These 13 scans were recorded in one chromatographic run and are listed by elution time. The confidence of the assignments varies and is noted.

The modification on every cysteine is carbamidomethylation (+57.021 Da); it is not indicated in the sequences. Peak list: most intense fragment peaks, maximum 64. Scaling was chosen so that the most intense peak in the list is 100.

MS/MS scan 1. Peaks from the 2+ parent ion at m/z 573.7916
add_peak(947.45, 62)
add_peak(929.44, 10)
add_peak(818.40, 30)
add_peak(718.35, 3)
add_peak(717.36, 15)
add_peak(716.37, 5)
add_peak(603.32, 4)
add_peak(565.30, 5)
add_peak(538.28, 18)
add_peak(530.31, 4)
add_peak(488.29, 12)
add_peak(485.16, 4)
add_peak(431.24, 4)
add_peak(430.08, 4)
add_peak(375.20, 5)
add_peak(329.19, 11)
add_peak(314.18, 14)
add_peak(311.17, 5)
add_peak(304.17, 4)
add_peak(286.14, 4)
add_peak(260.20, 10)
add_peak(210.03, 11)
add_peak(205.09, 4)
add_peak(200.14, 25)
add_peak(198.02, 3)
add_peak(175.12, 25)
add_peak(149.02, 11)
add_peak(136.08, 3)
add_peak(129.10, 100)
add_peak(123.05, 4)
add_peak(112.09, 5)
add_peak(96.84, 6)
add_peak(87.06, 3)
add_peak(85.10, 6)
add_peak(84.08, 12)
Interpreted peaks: y8 947.45, y7 818.40, b2 200.14, y1 175.12, y9++ 538.28, y6 717.36, internal-LAE 314.18, immonium K-NH3 84.08, y4 488.29, b3 329.19, y8-H2O 929.44, immonium R-NH3 112.09, b3-H2O 311.17, y3 375.20, y5 603.32, y2 304.17, immonium N 87.06
Peptide call: AKETNDLAER - 99%

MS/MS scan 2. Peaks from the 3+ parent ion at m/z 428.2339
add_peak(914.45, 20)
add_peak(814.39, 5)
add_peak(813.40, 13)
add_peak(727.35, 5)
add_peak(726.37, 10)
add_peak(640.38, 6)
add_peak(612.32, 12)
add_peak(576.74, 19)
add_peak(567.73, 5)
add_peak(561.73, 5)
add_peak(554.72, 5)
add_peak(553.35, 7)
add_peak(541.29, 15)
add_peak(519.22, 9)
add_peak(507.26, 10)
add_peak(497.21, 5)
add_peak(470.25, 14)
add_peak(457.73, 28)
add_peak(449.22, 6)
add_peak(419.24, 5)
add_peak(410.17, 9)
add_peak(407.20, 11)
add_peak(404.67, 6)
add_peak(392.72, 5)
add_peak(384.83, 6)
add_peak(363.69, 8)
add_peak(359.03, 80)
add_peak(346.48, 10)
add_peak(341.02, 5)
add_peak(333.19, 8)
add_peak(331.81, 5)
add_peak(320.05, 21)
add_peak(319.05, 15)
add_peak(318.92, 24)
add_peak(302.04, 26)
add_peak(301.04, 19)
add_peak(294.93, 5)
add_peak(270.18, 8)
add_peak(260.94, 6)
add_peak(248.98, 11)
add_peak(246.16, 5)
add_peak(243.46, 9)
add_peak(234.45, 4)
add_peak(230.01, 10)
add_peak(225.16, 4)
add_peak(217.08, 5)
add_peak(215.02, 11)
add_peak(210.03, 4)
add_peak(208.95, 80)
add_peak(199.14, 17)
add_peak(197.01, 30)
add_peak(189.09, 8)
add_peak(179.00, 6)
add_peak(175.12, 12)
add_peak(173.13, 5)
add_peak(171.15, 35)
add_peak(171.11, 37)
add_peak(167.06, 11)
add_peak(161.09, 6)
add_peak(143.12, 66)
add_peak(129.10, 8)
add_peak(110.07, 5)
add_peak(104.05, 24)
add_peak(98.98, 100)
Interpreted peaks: a2 143.12, b2 171.11, y9++ 457.73, y9 914.45, y5 541.29, y4 470.25, y8 813.40, y1 175.12, y6 612.32, y8++ 407.20, y7 726.37, y10++ 507.26, y3 333.19, b3 270.18, y7++ 363.69, y9-NH3++ 449.22, y2 246.16, immonium H 110.07
Peptide call: AVVVTSNAAHSAR - 99%

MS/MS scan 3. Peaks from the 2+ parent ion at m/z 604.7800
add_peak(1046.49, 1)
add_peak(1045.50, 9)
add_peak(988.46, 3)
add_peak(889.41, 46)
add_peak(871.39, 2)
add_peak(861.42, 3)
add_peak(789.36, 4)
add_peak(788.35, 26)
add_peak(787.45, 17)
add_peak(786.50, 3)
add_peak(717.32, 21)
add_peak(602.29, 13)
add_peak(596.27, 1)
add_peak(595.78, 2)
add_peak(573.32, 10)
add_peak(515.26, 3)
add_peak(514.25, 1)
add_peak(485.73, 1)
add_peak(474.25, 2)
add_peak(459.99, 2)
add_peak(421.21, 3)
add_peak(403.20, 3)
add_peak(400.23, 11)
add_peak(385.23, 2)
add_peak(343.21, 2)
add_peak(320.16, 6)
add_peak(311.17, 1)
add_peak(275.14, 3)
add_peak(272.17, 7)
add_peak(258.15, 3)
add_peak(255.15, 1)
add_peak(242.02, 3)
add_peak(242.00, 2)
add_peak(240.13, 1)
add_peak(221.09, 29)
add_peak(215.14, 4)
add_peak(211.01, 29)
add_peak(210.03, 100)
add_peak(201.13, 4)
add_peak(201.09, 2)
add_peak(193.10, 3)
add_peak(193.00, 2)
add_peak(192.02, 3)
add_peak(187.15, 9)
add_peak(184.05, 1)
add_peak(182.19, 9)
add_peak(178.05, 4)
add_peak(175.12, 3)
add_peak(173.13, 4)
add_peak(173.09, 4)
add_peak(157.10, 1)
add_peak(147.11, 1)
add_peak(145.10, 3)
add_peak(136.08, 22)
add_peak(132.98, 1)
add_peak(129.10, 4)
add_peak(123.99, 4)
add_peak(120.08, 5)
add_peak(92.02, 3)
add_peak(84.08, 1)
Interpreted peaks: y8 889.41, b2 221.09, immonium Y 136.08, y6 717.32, y5 602.29, y3 400.23, y10 1045.50, y2 272.17, b3 320.16, internal-VT 201.13, internal-TA 173.09, internal-GV-CO 129.10, internal-VT-CO 173.13, y4 515.26, y1 175.12, a2 193.10, b4 421.21, internal-GVT 258.15, internal-TA-CO 145.10, b4-H2O 403.20, prec-H2O++ 595.78, y8-H2O 871.39, y2-NH3 255.15, internal-GVT-H2O 240.13, prec-NH3++ 596.27, y10-H2O++ 514.25, y9-H2O++ 485.73, internal-GV 157.10
Peptide call: YGVTADSDQPR - 99%

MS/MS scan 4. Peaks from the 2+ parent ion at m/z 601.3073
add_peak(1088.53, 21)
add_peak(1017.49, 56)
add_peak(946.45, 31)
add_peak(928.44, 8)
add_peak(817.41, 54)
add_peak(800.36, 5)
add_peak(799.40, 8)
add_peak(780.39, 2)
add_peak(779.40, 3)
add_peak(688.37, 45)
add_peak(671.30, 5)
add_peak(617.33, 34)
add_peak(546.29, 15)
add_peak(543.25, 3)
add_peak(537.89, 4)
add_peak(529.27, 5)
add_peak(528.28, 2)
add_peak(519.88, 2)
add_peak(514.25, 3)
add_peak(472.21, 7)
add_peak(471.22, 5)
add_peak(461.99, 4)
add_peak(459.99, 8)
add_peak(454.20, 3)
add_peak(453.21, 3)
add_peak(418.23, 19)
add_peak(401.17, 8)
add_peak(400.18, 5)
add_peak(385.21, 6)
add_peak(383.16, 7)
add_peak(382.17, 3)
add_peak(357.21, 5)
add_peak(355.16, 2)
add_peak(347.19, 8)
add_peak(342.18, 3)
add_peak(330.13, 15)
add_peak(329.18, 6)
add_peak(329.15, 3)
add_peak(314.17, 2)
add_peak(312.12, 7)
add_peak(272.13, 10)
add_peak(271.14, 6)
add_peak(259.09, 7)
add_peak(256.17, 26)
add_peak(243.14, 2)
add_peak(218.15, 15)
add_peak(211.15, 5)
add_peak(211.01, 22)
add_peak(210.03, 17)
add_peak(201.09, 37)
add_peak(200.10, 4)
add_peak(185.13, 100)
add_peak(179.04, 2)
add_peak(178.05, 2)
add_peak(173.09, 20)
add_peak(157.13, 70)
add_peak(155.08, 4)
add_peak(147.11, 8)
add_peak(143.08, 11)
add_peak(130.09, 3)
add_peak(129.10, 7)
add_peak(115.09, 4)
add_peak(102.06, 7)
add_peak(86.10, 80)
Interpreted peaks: b2 185.13, immonium L/I 86.10, a2 157.13, y10 1017.49, y8 817.41, y7 688.37, internal-AE 201.09, y6 617.33, y9 946.45, b3 256.17, y11 1088.53, internal-AE-CO 173.09, y4 418.23, y5 546.29, internal-AEE 330.13, y2 218.15, internal-AA 143.08, internal-AAE 272.13, internal-AAEE 401.17, y8-H2O 799.40, y1 147.11, y9-H2O 928.44, y3 347.19, immonium E 102.06, internal-AEE-H2O 312.12, internal-EE 259.09, y1-H2O 129.10, b4 385.21, y3-H2O 329.18, internal-AAQ 271.14, internal-EAAQ 400.18, y5-NH3 529.27, a4 357.21, internal-AA-CO 115.09, internal-AQ 200.10, b5 514.25, internal-QAE 329.15, internal-AAQA 342.18, y1-NH3 130.09, y5-H2O 528.28
Peptide call: IAAEEAAQAEAK - 50%; or LAAEEAAQAEAK - 50%
Mass alone cannot separate the I and L versions.

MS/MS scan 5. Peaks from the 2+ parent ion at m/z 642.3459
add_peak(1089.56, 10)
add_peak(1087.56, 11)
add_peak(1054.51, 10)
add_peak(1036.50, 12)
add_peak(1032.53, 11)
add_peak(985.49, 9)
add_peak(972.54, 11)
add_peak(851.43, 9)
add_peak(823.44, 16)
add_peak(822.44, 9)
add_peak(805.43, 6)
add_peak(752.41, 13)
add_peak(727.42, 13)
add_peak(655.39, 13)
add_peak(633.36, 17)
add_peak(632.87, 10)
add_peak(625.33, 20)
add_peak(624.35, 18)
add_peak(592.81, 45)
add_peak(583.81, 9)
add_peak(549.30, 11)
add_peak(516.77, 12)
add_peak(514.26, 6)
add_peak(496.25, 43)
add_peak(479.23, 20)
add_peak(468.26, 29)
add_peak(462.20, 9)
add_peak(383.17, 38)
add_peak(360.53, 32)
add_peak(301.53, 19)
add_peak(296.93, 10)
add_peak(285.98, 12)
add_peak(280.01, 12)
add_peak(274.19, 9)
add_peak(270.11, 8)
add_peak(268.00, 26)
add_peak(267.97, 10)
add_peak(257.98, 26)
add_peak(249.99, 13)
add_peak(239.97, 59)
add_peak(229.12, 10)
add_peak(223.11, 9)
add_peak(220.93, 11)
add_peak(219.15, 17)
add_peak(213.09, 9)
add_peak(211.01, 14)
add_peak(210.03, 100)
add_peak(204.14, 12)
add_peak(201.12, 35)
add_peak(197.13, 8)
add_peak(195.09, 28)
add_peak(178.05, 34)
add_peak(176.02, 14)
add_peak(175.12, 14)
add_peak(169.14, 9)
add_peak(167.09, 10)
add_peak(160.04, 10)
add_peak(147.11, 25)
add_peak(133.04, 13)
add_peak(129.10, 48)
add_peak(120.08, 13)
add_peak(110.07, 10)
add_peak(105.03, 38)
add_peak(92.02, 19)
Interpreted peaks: y1-H2O 129.10, y11++ 592.81, y1 147.11, y10 1087.56, y9 972.54, a2 169.14, y11-H2O++ 583.81, b2 197.13
Peptide call: VPDGPLTSELQK - 90%

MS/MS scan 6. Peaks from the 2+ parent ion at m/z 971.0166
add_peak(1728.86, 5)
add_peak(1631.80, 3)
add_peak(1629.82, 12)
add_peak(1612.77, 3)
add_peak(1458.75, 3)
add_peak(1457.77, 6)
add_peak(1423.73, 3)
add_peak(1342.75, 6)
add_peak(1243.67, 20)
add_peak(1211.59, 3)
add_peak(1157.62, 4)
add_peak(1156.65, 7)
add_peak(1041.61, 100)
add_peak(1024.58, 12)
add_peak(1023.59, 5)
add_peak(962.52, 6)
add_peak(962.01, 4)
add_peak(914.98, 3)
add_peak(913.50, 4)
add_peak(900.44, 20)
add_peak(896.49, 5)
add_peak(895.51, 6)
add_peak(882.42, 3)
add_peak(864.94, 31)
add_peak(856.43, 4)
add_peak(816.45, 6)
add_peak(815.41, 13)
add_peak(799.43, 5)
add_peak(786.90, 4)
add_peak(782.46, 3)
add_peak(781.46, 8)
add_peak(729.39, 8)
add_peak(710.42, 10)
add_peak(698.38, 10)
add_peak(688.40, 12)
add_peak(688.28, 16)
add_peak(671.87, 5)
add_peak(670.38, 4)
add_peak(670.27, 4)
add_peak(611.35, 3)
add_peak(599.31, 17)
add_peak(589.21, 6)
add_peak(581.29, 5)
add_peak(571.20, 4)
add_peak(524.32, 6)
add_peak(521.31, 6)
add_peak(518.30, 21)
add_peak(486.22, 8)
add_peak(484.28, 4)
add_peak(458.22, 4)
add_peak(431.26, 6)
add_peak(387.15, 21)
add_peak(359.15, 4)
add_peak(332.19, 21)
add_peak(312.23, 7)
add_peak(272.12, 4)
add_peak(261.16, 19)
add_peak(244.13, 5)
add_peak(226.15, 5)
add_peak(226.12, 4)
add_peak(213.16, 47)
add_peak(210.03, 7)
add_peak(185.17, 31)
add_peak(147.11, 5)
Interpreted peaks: y10 1041.61, b2 213.16, a2 185.17, y17++ 864.94, y5 518.30, y3 332.19, internal-VGDD 387.15, y12 1243.67, b9 900.44, y2 261.16, b6 599.31, y16++ 815.41, y10-NH3 1024.58, y7 688.40, y16 1629.82, b7 698.38, y14++ 729.39, b3 312.23, y11 1156.65, y10++ 521.31, prec-NH3++ 962.52, y13 1342.75, internal-PKQGI 524.32, y8 816.45, y14 1457.77, y4 431.26, y1 147.11, b6-H2O 581.29, y10-H2O 1023.59, y13++ 671.87, y8-NH3 799.43, internal-PK 226.15, y2-NH3 244.13, y17-NH3++ 856.43, a7 670.38, internal-VGD 272.12, prec-H2O++ 962.01, y15++ 786.90, b5 484.28, b9-H2O 882.42, b14 1423.73, internal-PKQGIS 611.35, y16-NH3 1612.77
Peptide call: LVVGDDVSDPKQGISVANK - 99%

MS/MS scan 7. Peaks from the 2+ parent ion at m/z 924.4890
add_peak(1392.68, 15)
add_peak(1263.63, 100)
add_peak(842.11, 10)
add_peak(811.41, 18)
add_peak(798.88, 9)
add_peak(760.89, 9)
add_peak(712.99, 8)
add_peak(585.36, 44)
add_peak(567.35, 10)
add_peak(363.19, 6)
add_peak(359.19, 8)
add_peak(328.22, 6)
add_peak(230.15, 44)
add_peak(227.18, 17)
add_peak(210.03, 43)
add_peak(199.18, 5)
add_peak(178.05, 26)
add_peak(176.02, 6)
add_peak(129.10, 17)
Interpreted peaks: y12 1263.63, b5 585.36, internal-TK 230.15, y15++ 811.41, b2 227.18, y1-H2O 129.10, y13 1392.68, b5-H2O 567.35, y14++ 760.89, internal-TKE 359.19, y3 363.19, b3 328.22, a2 199.18
Peptide call: IITKEPSGAWTSTITDK - 90%

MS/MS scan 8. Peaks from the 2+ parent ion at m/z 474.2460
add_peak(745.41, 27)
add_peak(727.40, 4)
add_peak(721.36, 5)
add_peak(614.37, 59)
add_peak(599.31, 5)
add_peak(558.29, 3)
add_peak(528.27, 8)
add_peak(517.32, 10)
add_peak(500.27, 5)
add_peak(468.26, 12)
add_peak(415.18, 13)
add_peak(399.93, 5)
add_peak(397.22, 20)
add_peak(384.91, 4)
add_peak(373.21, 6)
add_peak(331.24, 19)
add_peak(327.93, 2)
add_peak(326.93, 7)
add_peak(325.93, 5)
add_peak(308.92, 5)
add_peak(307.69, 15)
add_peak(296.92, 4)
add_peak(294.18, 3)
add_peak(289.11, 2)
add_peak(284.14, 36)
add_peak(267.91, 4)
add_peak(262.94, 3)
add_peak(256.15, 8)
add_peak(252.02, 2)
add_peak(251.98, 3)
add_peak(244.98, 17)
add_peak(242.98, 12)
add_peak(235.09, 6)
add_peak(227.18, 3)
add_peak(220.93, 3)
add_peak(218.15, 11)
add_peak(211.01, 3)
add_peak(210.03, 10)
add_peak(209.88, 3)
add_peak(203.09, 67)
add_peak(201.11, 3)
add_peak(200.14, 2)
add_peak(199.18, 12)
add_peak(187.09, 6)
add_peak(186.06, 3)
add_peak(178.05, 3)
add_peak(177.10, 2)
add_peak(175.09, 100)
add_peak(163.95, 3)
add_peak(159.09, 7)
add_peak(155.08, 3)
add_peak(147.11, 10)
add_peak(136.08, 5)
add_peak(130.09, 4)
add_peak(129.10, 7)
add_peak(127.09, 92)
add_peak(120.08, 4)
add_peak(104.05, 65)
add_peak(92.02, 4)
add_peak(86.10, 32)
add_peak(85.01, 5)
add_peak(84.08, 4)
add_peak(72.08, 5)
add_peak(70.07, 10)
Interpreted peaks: a2 175.09, b2 203.09, immonium M 104.05, y5 614.37, internal-PW 284.14, immonium L/I 86.10, y6 745.41, internal-PWI 397.22, y3 331.24, y5++ 307.69, internal-MPW 415.18, internal-PWIA 468.26, y2 218.15, y1 147.11, immonium P 70.07, y4 517.32, internal-PW-CO 256.15, internal-MPWI 528.27, immonium W 159.09, y1-H2O 129.10, y6++ 373.21, immonium K-NH3 84.08, y1-NH3 130.09, y2-H2O 200.14
Peptide call: AMMPWIAK - 99%

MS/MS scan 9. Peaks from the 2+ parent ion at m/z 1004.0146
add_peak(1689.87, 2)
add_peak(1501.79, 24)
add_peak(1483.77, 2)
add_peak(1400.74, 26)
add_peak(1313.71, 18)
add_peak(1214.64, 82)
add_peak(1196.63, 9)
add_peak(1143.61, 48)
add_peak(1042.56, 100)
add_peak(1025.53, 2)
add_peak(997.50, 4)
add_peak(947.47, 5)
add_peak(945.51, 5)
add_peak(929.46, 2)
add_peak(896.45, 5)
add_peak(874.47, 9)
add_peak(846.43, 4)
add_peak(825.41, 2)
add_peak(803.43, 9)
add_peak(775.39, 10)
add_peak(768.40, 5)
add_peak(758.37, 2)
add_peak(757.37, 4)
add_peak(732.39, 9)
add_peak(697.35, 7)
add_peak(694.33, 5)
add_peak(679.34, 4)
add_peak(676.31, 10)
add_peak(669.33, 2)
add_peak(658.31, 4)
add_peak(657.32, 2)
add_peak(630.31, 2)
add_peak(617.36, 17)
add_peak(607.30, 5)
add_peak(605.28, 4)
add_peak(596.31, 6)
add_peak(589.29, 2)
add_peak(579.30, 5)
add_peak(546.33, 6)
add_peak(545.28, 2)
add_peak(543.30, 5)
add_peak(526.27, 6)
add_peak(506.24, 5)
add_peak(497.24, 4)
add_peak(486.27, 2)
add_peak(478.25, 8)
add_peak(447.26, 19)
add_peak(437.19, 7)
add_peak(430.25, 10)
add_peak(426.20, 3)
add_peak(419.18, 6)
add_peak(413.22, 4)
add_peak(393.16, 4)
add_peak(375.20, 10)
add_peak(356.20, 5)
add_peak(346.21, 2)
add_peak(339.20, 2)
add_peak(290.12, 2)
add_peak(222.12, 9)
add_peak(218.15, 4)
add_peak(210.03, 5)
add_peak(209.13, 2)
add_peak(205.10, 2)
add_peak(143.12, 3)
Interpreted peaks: y11 1042.56, y13 1214.64, y12 1143.61, y15 1400.74, y16 1501.79, y4 447.26, y14 1313.71, y6 617.36, b4 375.20, b7-H2O 676.31, b8-H2O 775.39, y7 732.39, y13-H2O 1196.63, y8 803.43, y9 874.47, internal-FGMT 437.19, y5 546.33, b10-H2O 947.47, b5 506.24, a6 579.30, b6 607.30, y10 945.51, y2 218.15, internal-PAAADA 497.24, b9-H2O 846.43, a2 143.12, internal-PAAAD 426.20, y18 1689.87, internal-FG 205.10, internal-GMT 290.12, y16-H2O 1483.77, b6-H2O 589.29, y11-NH3 1025.53, y3 346.21
Peptide call: GIFGMTSVATPAAADAVTQAK - 99%

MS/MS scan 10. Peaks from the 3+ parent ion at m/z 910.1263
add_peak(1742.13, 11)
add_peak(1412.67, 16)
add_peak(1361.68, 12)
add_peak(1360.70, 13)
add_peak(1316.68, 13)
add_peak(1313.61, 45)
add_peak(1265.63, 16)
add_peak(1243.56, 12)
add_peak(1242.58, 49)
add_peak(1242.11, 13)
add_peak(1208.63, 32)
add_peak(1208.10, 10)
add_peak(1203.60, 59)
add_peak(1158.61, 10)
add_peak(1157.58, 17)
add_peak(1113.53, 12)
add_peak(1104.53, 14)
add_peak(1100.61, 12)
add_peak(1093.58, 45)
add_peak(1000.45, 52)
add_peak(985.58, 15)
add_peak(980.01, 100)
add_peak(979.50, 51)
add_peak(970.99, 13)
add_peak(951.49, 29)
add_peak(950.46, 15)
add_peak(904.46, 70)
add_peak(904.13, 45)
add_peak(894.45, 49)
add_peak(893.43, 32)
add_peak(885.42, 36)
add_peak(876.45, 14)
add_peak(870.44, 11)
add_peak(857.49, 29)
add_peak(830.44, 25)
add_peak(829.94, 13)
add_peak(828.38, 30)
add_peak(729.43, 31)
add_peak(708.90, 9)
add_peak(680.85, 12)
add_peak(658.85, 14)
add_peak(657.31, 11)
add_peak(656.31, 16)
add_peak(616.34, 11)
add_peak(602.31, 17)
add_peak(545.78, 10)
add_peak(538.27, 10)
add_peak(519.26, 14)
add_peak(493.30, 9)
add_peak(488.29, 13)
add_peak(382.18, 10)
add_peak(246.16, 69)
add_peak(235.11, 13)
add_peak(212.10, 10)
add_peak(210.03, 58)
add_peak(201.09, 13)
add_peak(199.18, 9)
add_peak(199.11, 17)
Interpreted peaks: prec-NH3+++ 904.46, y2 246.16, b12 1203.60, y9 1000.45, y11 1242.58, y12 1313.61, prec-H2O+++ 904.13, y8 885.42, b12++ 602.31, y13 1412.67, y6 656.31, b9 950.46, y5 519.26, b11 1104.53, b13++ 658.85, internal-AE 201.09, b24++ 1242.11, b13 1316.68, y10 1113.53, y12++ 657.31, a2 199.18
Peptide call: ILAEAAHDEPGVIVAEIDTQHSADAR - 90%
Apparently also in the isolation window: TPNTENLGLEAAGVEMDKQGAIVVDR, charge 3, m/z 909.79; its peaks: b2 199.11, y4 488.29, y9 985.58, y10 1100.61, y12 1360.70

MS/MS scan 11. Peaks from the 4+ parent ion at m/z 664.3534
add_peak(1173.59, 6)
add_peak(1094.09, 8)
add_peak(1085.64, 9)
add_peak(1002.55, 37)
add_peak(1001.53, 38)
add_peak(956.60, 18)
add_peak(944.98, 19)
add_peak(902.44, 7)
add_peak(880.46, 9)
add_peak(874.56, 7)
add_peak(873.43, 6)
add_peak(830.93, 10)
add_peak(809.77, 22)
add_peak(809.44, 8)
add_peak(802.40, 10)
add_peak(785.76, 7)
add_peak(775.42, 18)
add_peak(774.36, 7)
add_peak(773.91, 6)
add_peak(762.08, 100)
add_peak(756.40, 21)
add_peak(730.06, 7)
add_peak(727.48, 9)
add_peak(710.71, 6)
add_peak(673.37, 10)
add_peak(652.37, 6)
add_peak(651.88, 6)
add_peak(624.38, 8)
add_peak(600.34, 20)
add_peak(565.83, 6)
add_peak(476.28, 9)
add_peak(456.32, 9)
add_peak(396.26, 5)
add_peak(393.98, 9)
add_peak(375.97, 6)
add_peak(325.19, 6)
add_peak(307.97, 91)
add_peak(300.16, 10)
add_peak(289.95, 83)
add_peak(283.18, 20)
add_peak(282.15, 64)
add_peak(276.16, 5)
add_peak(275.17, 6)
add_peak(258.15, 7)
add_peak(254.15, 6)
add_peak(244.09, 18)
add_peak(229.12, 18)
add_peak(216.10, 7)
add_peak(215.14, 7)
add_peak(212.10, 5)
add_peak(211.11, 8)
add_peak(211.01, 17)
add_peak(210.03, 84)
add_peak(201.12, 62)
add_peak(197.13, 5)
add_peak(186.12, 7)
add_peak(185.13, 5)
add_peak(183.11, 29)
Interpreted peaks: y21+++ 762.08, b3-H2O 282.15, a2 201.12, y18++ 1001.53, y9 1002.55, internal-PGK 283.18, y17++ 944.98, y7 775.42, b2 229.12, b3 300.16, y15++ 830.93, y16++ 880.46, y4 476.28, b2-H2O 211.11, y20++ 1094.09, y23+++ 809.44, internal-PGKLEV 624.38, y2-H2O 258.15, internal-GK 186.12, y22+++ 785.76, y14++ 773.91, y12++ isotope 652.37, y19+++ 710.71, y10++ 565.83, y12++ 651.88, internal-PGKL 396.26, y2 276.16
Peptide call: EVAAPGKLEVNDETAKNLGLESLEK - 99%

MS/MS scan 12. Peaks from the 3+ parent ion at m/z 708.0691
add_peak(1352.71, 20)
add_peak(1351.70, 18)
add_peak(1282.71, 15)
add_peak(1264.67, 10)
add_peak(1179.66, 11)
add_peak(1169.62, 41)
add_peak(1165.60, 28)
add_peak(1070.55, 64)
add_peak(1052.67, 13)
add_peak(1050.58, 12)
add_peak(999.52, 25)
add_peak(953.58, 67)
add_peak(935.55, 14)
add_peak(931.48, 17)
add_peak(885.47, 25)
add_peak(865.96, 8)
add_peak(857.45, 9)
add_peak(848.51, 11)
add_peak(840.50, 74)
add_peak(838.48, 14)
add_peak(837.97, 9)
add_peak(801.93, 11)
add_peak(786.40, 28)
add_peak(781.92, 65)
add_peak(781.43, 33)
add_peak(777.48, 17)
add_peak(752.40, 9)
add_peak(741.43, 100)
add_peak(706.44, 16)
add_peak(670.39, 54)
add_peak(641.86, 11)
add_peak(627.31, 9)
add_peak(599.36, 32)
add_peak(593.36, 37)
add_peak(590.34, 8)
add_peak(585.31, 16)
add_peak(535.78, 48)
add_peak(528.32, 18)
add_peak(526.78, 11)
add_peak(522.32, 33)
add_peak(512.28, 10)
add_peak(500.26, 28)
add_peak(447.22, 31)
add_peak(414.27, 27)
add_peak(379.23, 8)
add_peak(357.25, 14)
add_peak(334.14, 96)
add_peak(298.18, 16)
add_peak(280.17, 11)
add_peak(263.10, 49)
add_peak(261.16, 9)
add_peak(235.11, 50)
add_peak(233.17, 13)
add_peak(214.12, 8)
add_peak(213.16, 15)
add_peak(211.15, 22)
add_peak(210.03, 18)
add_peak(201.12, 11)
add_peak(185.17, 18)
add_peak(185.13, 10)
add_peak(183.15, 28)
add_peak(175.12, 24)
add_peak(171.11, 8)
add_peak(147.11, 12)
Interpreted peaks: y8 741.43, y9 840.50, y10 953.58, b10 1070.55, y7 670.39, b10++ 535.78, b11 1169.62, y6 599.36, b9++ 500.26, internal-PL-CO 183.15, b7 786.40, y4 414.27, b8 885.47, b9 999.52, internal-PL 211.15, y5 528.32, internal-VL-CO 185.17, b11++ 585.31, b12 1282.71, internal-VL 213.16, y3 357.25, y1 147.11, b10-H2O++ 526.78, internal-VT 201.12, b12++ 641.86, internal-NV 214.12, internal-AV 171.11
Peptide call: KNVTVDEVNAVLVAAANGPLK - 99%

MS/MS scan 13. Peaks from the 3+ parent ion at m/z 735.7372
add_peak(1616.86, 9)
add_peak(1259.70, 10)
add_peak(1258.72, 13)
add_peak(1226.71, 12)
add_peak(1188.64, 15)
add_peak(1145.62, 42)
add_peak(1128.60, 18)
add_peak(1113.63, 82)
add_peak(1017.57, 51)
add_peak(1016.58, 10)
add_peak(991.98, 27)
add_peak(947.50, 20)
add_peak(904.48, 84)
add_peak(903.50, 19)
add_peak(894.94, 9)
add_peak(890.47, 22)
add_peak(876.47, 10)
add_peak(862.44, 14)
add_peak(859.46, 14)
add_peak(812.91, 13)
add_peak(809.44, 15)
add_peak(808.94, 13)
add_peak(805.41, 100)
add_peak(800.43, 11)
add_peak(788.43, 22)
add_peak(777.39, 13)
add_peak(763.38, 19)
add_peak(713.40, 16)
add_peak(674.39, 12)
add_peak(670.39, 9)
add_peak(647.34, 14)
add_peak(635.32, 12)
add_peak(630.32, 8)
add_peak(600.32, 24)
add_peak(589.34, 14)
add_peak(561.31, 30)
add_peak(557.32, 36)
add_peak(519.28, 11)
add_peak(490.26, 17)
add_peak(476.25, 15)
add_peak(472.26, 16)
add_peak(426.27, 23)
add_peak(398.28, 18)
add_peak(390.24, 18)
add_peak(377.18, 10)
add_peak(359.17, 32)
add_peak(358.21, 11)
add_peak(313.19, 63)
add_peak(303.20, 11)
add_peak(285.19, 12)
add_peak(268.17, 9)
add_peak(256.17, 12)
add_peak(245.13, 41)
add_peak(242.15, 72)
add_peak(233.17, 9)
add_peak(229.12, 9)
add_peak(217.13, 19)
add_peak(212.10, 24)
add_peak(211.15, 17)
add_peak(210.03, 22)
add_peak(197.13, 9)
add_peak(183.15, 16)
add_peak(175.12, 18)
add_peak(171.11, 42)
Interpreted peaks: y8 805.41, y9 904.48, b3 242.15, b4 313.19, y10 1017.57, b2 171.11, y11 1145.62, y7-NH3++ 359.17, internal-PNFIQ 600.32, internal-PN 212.10, b5 426.27, y16++ 890.47, b9 947.50, y11-NH3 1128.60, y4 390.24, a5 398.28, internal-PNFI 472.26, internal-PNFIQI 713.40, y15++ isotope 809.44, b11 1188.64, y6 647.34, b6 589.34, y15++ 808.94, y3-H2O 285.19, internal-IAA 256.17, y5 519.28, b8 800.43, y3 303.20, y15 1616.86, y6-NH3 630.32
Peptide call: GIAAIYPNFIQIVASQESGVK - 99%

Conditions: The proteins were cleaved with trypsin. Instrument used: Q Exactive.